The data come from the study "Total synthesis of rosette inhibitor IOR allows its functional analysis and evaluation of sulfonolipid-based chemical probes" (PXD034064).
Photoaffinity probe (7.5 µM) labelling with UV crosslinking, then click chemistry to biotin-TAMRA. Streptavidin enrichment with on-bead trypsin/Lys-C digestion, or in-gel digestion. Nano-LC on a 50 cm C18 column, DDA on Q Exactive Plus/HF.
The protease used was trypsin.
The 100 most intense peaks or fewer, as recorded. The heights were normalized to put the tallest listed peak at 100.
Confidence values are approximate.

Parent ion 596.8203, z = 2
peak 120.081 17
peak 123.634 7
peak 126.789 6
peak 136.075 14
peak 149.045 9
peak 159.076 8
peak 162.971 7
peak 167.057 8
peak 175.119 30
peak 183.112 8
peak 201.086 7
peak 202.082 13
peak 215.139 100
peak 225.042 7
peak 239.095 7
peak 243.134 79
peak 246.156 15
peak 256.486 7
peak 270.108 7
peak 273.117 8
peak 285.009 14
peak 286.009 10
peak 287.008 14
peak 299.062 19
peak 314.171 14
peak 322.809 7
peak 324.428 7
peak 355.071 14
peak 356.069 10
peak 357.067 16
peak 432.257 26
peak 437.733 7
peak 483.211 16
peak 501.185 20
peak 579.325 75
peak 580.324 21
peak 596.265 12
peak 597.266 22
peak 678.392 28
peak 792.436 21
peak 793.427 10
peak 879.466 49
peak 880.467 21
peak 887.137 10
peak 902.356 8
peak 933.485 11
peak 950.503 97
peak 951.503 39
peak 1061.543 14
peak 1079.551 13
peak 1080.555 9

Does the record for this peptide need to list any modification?
No, none.

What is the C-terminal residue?
Residue: arginine (R).

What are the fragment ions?
175.119  y1
246.156  y2
432.257  y4
579.325  y5
678.392  y6
792.436  y7
879.466  y8
950.503  y9
1079.551  y10
243.134  b2
314.171  b3
933.485  y9-NH3
1061.543  y10-H2O
215.139  a2
159.076  int. AS
201.086  int. EA
202.082  int. SN
273.117  int. ASN
120.081  immonium F
580.324  y5 isotope
880.467  y8 isotope
951.503  y9 isotope
1080.555  y10 isotope

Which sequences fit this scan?
LEASNVFSVAR (prob. 99%)

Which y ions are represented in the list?
y1, y2, y4, y5, y6, y7, y8, y9 and y10.